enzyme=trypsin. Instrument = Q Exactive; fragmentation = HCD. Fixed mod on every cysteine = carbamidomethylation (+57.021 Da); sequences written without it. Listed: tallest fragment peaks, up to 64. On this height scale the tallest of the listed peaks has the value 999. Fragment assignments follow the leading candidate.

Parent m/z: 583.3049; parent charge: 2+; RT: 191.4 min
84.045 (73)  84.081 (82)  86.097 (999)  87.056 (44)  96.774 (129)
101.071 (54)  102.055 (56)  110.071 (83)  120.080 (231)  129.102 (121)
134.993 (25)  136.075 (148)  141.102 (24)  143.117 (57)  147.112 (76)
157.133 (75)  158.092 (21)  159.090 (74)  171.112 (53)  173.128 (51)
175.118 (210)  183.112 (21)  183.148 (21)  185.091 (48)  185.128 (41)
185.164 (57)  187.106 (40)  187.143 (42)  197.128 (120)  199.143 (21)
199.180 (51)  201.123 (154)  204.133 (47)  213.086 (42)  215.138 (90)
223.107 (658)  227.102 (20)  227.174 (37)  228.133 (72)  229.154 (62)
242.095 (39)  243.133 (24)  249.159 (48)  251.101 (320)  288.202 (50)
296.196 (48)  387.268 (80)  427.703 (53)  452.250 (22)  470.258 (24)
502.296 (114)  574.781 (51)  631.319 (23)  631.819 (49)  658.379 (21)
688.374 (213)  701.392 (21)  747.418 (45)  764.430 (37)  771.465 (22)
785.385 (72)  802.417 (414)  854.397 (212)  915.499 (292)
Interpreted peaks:
* 175.12 = y1 +R
* 288.20 = y2 +L
* 387.27 = y3 +V
* 502.30 = y4 +D
* 688.37 = y5 +W
* 802.42 = y6 +N
* 915.50 = y7 +I
* 251.10 = b2 +SY
* 158.09 = y1-NH3
* 785.39 = y6-NH3
* 223.11 = a2
* 574.78 = precursor-NH3 2+
* 228.13 = int IN
* 86.10 = imm(L/I)
* 87.06 = imm(N)
* 136.08 = imm(Y)
* 159.09 = imm(W)
Potential peptides: {"SYINWDVLR": "99%"}
PTMs: none | Molecular formula: C54H80N14O15 | Theoretical neutral mass: 1164.5928 Da | Mass error: +2.1 ppm | Matched intensity: 58% | Bond coverage: 7 of 8 | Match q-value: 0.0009 | Residues whose order the peaks leave open: S1-Y2